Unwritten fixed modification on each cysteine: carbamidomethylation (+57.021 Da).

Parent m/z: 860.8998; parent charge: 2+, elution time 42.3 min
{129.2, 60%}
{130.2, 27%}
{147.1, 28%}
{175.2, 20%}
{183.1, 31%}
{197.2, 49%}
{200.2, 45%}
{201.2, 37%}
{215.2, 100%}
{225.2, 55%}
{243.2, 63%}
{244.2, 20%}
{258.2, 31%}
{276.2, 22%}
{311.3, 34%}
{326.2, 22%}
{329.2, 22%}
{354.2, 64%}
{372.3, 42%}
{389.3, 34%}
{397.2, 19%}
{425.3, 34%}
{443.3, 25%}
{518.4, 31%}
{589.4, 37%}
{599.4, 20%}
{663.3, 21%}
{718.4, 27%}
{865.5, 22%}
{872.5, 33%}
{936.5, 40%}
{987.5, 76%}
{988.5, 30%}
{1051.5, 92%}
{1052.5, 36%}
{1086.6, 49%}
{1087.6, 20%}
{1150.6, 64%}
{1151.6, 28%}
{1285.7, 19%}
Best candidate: ELEAQVDAM(ox)EAELEK - 99%
Modified residues: oxidation on M9 | Precursor error: -1.3 ppm | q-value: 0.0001 | Organism: Exaiptasia diaphana
Fragment ions: 129.2 is y1-H2O; 147.1 is y1; 215.2 is a2; 225.2 is b2-H2O; 243.2 is b2; 258.2 is y2-H2O; 276.2 is y2; 354.2 is b3-H2O; 372.3 is b3; 389.3 is y3; 425.3 is b4-H2O; 443.3 is b4; 518.4 is y4; 589.4 is y5; 718.4 is y6; 865.5 is y7; 936.5 is y8; 1051.5 is y9; 1052.5 is y9 13C; 1150.6 is y10; 1151.6 is y10 13C

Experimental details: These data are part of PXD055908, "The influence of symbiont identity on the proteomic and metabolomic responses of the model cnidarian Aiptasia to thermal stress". Taxonomy: Exaiptasia diaphana. Proteins were subjected to digestion with trypsin. The fragmentation method was HCD, and the measurements were made on Orbitrap Fusion Lumos. Low-resolution MS/MS; allow 0.5 m/z on fragment masses.